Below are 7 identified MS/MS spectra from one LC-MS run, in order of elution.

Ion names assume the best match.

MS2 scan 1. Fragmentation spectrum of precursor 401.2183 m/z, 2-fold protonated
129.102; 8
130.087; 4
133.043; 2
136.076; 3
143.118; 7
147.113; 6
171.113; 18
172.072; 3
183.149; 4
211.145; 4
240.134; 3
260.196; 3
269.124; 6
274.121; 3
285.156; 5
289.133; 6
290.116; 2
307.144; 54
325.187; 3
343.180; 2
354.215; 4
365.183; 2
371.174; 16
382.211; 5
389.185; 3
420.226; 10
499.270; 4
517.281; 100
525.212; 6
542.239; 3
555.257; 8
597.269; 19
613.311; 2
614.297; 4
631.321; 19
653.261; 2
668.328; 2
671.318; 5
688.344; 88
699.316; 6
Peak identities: 147.113 -> y1+, 307.144 -> y2+, 420.226 -> y3+, 517.281 -> y4+, 631.321 -> y5+, 688.344 -> y6+, 171.113 -> b2+, 285.156 -> b3+, 382.211 -> b4+, 129.102 -> y1-H2O+, 130.087 -> y1-NH3+, 289.133 -> y2-H2O+, 290.116 -> y2-NH3+, 499.270 -> y4-H2O+, 614.297 -> y5-NH3+, 671.318 -> y6-NH3+, 365.183 -> b4-NH3+, 143.118 -> a2+, 354.215 -> a4+, 172.072 -> internal-GN, 183.149 -> internal-PL-CO, 211.145 -> internal-PL, 269.124 -> internal-GNP, 274.121 -> internal-LC(cam), 325.187 -> internal-NPL, 371.174 -> internal-PLC(cam), 133.043 -> C(cam) immonium
Candidate sequences:
1. IGNPLC(cam)K | confident, 99%
Mods: carbamidomethylation on C6; Mass error: +0.7 ppm; Bonds covered: 6 of 6

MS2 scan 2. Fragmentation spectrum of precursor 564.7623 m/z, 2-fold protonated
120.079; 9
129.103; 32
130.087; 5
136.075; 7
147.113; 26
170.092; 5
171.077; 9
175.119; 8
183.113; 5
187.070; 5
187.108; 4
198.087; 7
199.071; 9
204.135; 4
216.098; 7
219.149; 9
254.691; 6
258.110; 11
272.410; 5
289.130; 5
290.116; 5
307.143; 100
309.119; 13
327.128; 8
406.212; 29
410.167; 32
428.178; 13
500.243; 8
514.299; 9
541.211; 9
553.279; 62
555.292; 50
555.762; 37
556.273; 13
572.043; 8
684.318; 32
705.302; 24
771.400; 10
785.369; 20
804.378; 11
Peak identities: 147.113 -> y1+, 307.143 -> y2+, 406.212 -> y3+, 553.279 -> y4+, 684.318 -> y5+, 785.369 -> y6+, 216.098 -> b2+, 129.103 -> y1-H2O+, 130.087 -> y1-NH3+, 290.116 -> y2-NH3+, 198.087 -> b2-H2O+, 199.071 -> b2-NH3+, 327.128 -> b3-NH3+, 428.178 -> b4-NH3+, 705.302 -> b6-H2O+, 804.378 -> b7-H2O+, 555.762 -> precursor-H2O++, 120.079 -> F immonium
Candidate sequences:
1. QSQTMFVC(cam)K | confident, 99%
Mods: carbamidomethylation on C8; Mass error: -0.3 ppm; Bonds covered: 7 of 8

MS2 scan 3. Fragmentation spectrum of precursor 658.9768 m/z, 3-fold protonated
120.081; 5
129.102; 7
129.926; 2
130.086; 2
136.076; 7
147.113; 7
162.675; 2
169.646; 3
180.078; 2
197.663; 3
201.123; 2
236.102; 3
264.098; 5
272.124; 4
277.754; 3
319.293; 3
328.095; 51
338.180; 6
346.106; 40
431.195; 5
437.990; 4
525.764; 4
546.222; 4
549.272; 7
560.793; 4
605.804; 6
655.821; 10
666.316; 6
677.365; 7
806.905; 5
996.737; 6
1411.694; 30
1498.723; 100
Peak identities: 147.113 -> y1+, 549.272 -> y4+, 677.365 -> y5+, 655.821 -> y10++, 1411.694 -> y11+, 1498.723 -> y12+, 129.102 -> y1-H2O+, 130.086 -> y1-NH3+, 346.106 -> b3-H2O+, 546.222 -> b5-H2O+, 201.123 -> internal-IS, 120.081 -> F immonium
Candidate sequences:
1. ESM(ox)ISTTFEQQKEC(cam)LK | fairly confident, 90%
Mods: oxidation on M3 and carbamidomethylation on C14; Mass error: +0.6 ppm; Bonds covered: 6 of 15

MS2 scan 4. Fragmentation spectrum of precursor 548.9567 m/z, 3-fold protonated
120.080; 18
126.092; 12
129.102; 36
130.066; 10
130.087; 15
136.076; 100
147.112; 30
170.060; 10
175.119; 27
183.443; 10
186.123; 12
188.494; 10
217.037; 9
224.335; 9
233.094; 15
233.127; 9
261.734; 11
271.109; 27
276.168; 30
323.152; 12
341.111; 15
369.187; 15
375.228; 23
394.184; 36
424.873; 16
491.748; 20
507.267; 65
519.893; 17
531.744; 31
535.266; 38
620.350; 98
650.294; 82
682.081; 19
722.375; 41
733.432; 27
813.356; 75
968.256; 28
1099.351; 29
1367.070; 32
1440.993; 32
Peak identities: 175.119 -> y1+, 535.266 -> y4+, 650.294 -> y5+, 813.356 -> y6+, 394.184 -> b4+, 507.267 -> b5+, 620.350 -> b6+, 733.432 -> b7+, 136.076 -> Y immonium
Candidate sequences:
1. NAHAIILVYDC(cam)TVR | confident, 99%
Mods: carbamidomethylation on C11; Mass error: +1.8 ppm; Bonds covered: 8 of 13

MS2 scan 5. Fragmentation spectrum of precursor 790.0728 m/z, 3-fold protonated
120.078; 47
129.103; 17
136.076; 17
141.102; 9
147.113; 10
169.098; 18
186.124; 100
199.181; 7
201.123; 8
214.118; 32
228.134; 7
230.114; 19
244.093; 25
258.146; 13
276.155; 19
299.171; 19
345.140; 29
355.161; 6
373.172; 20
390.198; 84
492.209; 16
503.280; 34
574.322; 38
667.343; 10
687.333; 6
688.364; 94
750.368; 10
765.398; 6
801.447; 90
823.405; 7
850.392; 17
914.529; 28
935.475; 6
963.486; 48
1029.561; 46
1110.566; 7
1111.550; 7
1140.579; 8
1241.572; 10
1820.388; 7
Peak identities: 147.113 -> y1+, 276.155 -> y2+, 390.198 -> y3+, 503.280 -> y4+, 574.322 -> y5+, 688.364 -> y6+, 801.447 -> y7+, 914.529 -> y8+, 1029.561 -> y9+, 214.118 -> b2+, 687.333 -> b6+, 850.392 -> b7+, 963.486 -> b8+, 1111.550 -> b19++, 129.103 -> y1-H2O+, 258.146 -> y2-H2O+, 373.172 -> y3-NH3+, 1140.579 -> y10-NH3+, 186.124 -> a2+, 201.123 -> internal-VT, 228.134 -> internal-IN, 230.114 -> internal-TQ, 244.093 -> internal-QD, 299.171 -> internal-INA, 345.140 -> internal-TQD, 492.209 -> internal-FTQD, 120.078 -> F immonium, 136.076 -> Y immonium
Candidate sequences:
1. NVTEKDYIFTQDLINAINEK | confident, 99%
Mods: none; Mass error: +0.3 ppm; Bonds covered: 13 of 19

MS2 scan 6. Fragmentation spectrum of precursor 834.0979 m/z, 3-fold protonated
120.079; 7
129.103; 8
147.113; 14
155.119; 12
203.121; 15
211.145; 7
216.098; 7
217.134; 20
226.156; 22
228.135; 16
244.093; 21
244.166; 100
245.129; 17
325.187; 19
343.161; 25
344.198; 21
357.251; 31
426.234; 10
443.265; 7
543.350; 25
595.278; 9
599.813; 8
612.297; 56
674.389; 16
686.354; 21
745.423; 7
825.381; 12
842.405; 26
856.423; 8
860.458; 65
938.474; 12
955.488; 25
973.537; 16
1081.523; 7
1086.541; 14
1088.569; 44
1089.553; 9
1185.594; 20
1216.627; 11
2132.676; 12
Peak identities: 147.113 -> y1+, 244.166 -> y2+, 357.251 -> y3+, 543.350 -> y5+, 674.389 -> y6+, 745.423 -> y7+, 860.458 -> y8+, 973.537 -> y9+, 1088.569 -> y10+, 1216.627 -> y11+, 842.405 -> b8+, 1086.541 -> b10+, 1185.594 -> b11+, 129.103 -> y1-H2O+, 226.156 -> y2-H2O+, 599.813 -> y11-H2O++, 825.381 -> b8-NH3+, 203.121 -> a2+, 211.145 -> internal-PL, 216.098 -> internal-NT, 217.134 -> internal-PF-CO, 228.135 -> internal-LN, 244.093 -> internal-QD, 245.129 -> internal-PF, 325.187 -> internal-PLN, 343.161 -> internal-VQD, 344.198 -> internal-PFV, 426.234 -> internal-PLNT, 443.265 -> internal-PFVV, 612.297 -> internal-PLNTGE, 686.354 -> internal-PFVVQD, 120.079 -> F immonium
Candidate sequences:
1. VMPLNTGEPFVVQDIDAMSVLPK | confident, 99%
Mods: none; Mass error: -1.4 ppm; Bonds covered: 13 of 22

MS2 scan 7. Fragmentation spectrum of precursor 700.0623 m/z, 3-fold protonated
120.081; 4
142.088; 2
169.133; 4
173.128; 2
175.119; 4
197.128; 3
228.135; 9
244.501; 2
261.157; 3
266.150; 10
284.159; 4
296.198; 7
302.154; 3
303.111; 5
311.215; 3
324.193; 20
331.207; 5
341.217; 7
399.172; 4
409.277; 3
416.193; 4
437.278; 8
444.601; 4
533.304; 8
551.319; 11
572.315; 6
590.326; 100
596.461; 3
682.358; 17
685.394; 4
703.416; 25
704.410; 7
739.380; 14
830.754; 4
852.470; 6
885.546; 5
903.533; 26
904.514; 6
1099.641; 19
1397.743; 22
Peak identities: 175.119 -> y1+, 331.207 -> y3+, 533.304 -> y5+, 590.326 -> y6+, 703.416 -> y7+, 903.533 -> y9+, 1099.641 -> y11+, 324.193 -> b3+, 437.278 -> b4+, 551.319 -> b5+, 682.358 -> b6+, 739.380 -> b7+, 852.470 -> b8+, 572.315 -> y6-H2O+, 685.394 -> y7-H2O+, 296.198 -> a3+, 169.133 -> internal-PV-CO, 197.128 -> internal-PV, 228.135 -> internal-LN, 266.150 -> internal-PVS-H2O, 284.159 -> internal-PVS, 302.154 -> internal-MGL, 303.111 -> internal-NMG, 341.217 -> internal-ILN, 416.193 -> internal-LNMG, 120.081 -> F immonium
Candidate sequences:
1. (pyro)-QVILNMGLFPVSLLGTTVGR | confident, 99%
Mods: cyclisation to pyroglutamate on the N-terminus; Mass error: -0.3 ppm; Bonds covered: 13 of 19

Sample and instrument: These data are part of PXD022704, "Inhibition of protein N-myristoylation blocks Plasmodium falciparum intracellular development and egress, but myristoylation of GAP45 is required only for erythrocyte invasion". Organism: Plasmodium falciparum 3D7. Sample details: strain: 3D7; material: schizont-stage parasites (saponin-lysed infected erythrocytes); treatment: vehicle (DMSO); time: 11 hours labelling, 34 to 45 hours post-invasion; medium: RPMI 1640 with Albumax II; extract: YnMyr-labelled proteins, neutravidin enriched. Proteins were cut into peptides with trypsin. Note that the instrument was Q Exactive.